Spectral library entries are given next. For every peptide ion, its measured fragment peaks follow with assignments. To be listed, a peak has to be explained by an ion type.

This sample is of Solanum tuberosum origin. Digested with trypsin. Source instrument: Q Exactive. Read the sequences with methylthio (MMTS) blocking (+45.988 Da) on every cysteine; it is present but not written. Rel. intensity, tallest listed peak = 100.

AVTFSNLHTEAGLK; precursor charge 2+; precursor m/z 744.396
110.072 [20.9] "immonium H";
120.082 [28.0] "immonium F";
129.102 [62.2] "y1-H2O";
130.084 [25.9] "y1-NH3";
143.119 [100.0] "a2";
147.114 [43.2] "y1";
171.114 [76.9] "b2";
202.083 [7.3] "SN internal";
254.150 [32.0] "b3-H2O";
260.197 [7.9] "y2";
272.161 [37.9] "b3";
388.254 [26.2] "y4";
517.300 [13.0] "y5";
535.285 [11.3] "y10(2+)";
618.346 [34.9] "y6";
659.344 [12.9] "y12(2+)";
737.394 [9.4] "y7-H2O";
755.404 [54.8] "y7";
868.488 [18.7] "y8";
982.533 [19.3] "y9";
1051.550 [9.2] "y10-H2O";
1069.563 [46.1] "y10";
1216.629 [20.1] "y11";
1317.680 [19.8] "y12"
Estimated probability: 99%

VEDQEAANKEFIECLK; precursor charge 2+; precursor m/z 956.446
102.055 [16.4] "immonium E";
120.082 [33.4] "immonium F";
147.111 [95.8] "y1";
201.122 [100.0] "a2";
229.119 [78.4] "b2";
344.146 [33.4] "b3";
373.136 [41.4] "EDQ internal";
409.194 [57.1] "y3";
472.204 [19.4] "b4";
520.225 [14.3] "y4-H2O";
538.238 [48.4] "y4";
601.246 [18.9] "b5";
651.320 [23.8] "y5";
776.364 [19.1] "y13-NH3(2+)";
798.389 [28.4] "y6";
842.388 [20.6] "y14(2+)";
927.429 [24.8] "y7";
1055.528 [16.1] "y8";
1169.570 [23.1] "y9";
1240.605 [30.0] "y10";
1311.644 [29.3] "y11"
Estimated probability: 99%

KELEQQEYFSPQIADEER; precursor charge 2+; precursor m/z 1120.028
136.075 [12.6] "immonium Y";
175.119 [37.5] "y1";
243.132 [12.2] "EL internal";
304.162 [31.1] "y2";
353.216 [14.7] "b3-H2O";
433.205 [52.6] "y3";
482.266 [15.0] "b4-H2O";
500.273 [17.5] "b4";
548.232 [20.4] "y4";
611.307 [12.7] "b5-NH3";
619.268 [46.6] "y5";
628.333 [13.5] "b5";
732.351 [16.3] "y6";
756.389 [12.6] "b6";
885.434 [17.7] "b7";
957.463 [100.0] "y8";
1044.496 [75.7] "y9";
1048.493 [14.5] "b8";
1111.019 [11.7] "precursor-H2O(2+)";
1191.564 [52.1] "y10";
1195.562 [13.3] "b9";
1282.593 [14.2] "b10";
1354.629 [45.6] "y11";
1483.671 [27.6] "y12";
1611.731 [16.3] "y13";
1739.788 [10.4] "y14"
Estimated probability: 99%